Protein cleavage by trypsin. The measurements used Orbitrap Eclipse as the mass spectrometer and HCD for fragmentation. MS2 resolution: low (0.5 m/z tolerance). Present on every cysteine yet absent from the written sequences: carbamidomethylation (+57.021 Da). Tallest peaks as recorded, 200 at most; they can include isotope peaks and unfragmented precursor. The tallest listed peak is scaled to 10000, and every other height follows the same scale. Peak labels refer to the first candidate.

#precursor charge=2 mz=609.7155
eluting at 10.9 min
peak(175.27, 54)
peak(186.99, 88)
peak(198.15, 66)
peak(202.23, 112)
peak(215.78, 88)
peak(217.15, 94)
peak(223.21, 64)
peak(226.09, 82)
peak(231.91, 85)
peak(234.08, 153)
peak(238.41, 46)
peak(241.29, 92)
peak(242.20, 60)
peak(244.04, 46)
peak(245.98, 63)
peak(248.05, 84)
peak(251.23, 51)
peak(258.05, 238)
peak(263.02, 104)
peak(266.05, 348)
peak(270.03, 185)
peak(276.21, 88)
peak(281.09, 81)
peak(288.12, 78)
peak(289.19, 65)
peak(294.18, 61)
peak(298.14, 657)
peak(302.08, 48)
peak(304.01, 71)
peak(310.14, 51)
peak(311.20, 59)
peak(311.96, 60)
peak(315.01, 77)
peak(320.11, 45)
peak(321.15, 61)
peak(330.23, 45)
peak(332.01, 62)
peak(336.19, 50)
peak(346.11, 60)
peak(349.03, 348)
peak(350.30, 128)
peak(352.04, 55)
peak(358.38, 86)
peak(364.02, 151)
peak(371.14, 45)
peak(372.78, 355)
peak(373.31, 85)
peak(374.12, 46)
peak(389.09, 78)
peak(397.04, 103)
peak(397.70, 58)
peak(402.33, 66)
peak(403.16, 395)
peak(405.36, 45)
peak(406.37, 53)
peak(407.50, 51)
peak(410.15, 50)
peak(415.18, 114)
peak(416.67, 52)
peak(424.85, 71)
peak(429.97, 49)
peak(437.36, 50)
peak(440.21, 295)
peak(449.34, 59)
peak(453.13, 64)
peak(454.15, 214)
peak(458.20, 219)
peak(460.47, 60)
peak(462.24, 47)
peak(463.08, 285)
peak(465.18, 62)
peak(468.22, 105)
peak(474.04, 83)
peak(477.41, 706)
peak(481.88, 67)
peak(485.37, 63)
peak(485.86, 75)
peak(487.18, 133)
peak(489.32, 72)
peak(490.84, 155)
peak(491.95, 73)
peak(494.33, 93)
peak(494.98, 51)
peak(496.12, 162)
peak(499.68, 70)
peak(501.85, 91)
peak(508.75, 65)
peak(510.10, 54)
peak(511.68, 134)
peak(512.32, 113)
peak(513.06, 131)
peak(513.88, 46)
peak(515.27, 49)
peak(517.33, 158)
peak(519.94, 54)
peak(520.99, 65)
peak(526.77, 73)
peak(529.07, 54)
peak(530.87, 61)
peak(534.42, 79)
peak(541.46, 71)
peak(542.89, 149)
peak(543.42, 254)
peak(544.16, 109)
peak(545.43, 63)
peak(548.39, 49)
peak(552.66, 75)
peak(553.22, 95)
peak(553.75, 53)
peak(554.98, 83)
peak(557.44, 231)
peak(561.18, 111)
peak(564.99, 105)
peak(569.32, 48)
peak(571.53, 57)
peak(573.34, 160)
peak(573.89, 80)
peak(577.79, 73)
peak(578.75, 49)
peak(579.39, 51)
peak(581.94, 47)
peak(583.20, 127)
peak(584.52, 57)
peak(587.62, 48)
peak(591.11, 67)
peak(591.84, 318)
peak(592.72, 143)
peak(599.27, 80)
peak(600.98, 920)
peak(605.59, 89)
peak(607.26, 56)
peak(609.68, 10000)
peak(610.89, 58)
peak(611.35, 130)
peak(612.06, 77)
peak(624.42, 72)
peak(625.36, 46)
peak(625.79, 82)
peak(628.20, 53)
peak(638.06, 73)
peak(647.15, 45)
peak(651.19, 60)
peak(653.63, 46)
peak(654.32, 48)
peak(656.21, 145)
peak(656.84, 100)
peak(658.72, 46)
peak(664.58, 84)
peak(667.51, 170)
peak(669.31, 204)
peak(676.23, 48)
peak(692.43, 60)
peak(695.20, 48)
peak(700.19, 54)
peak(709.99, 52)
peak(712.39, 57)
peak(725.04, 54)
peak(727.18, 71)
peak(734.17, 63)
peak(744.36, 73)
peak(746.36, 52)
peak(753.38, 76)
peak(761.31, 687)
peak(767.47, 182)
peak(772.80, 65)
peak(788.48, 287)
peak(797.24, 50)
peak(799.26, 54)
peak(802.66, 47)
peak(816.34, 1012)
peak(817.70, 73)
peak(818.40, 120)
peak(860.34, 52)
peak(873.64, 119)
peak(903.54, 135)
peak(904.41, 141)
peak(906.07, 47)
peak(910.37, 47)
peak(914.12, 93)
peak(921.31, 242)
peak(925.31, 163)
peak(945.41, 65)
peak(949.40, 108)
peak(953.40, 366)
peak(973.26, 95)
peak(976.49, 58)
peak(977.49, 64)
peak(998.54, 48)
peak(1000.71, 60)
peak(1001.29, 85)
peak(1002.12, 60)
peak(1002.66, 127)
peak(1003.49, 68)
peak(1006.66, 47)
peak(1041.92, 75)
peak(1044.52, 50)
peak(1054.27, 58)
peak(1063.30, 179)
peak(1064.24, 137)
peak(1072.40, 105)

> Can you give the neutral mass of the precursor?
With 1.00728 as the proton mass, (m/z − 1.00728) × 2 = 1217.416 Da.

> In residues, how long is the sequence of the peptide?
Residue count: 10.

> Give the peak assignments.
y(2) +CS at 266.05 | y(3) +H at 403.16 | y(5) +GF at 607.26 | y(7) +PG at 761.31 | y(8) +C at 921.31 | b(2) +HC at 298.14 | b(3) +C at 458.20 | b(6) +PGG at 669.31 | b(7) +F at 816.34 | b(8) +H at 953.40 | b(8) 2+ at 477.41 | b(3)-H2O at 440.21 | precursor-H2O 2+ at 600.98

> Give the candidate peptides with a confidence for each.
{"HCCPGGFHCS": 0.99}

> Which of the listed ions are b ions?
b2, b3, b6, b7 and b8.

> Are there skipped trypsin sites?
Zero missed sites.

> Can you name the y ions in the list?
y2, y3, y5, y7 and y8.